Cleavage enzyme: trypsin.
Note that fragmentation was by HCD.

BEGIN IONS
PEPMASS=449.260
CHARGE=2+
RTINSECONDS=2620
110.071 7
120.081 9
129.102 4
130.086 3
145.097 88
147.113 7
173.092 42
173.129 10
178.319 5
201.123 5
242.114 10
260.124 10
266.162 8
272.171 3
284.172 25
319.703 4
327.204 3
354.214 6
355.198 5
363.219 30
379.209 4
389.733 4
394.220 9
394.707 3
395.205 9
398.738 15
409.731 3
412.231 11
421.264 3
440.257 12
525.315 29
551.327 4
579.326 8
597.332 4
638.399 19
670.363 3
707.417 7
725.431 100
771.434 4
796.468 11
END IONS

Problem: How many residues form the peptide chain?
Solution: Length: 8 residues.

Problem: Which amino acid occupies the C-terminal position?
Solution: It is lysine (K).

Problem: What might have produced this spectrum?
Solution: TASLIQHK - 99%

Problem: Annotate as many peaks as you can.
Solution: 110.071 is H immonium; 129.102 is y1-H2O; 130.086 is y1-NH3; 145.097 is a2; 147.113 is y1; 173.092 is b2; 173.129 is int(SL-CO); 201.123 is int(SL); 242.114 is b3-H2O; 260.124 is b3; 266.162 is y2-H2O; 284.172 is y2; 319.703 is y5^2; 354.214 is y6-H2O^2; 355.198 is b4-H2O; 363.219 is y6^2; 379.209 is int(IQH); 389.733 is y7-H2O^2; 394.220 is y3-H2O; 395.205 is y3-NH3; 398.738 is y7^2; 412.231 is y3; 440.257 is prec-H2O^2; 525.315 is y4; 638.399 is y5; 707.417 is y6-H2O; 725.431 is y6; 796.468 is y7

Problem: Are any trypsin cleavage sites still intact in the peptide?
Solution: No site was missed.

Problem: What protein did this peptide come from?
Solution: Eukaryotic translation initiation factor 3 subunit H (RHTO0S_04e09428g, A0A061ARJ2, Rhodotorula toruloides), residues 251 to 258; it is shared, with other genes numbering 2.

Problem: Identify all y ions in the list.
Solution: y1, y2, y3, y4, y5, y6 and y7.